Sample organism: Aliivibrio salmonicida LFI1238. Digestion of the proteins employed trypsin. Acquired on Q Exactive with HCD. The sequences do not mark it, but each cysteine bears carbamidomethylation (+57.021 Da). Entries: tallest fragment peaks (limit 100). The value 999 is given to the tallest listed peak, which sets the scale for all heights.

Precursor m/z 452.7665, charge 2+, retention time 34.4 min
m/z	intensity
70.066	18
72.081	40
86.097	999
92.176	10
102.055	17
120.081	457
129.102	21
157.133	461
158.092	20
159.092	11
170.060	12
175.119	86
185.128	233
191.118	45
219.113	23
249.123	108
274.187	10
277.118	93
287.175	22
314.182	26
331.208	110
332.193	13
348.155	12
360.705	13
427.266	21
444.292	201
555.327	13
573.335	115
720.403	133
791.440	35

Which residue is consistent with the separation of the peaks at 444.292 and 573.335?
Gap: 129.043 | Match: glutamate (E) | Residue mass: 129.043

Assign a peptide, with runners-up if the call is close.
LAFELGVR (99%)

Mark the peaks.
72.081 is immonium V, 86.097 is immonium L/I, 102.055 is immonium E, 120.081 is immonium F, 157.133 is a2, 158.092 is y1-NH3, 175.119 is y1, 185.128 is b2, 191.118 is AF-CO internal, 219.113 is AF internal, 249.123 is FE-CO internal, 274.187 is y2, 277.118 is FE internal, 314.182 is b3-H2O, 331.208 is y3, 332.193 is b3, 348.155 is AFE internal, 360.705 is y6++, 427.266 is y4-NH3, 444.292 is y4, 555.327 is y5-H2O, 573.335 is y5, 720.403 is y6, 791.440 is y7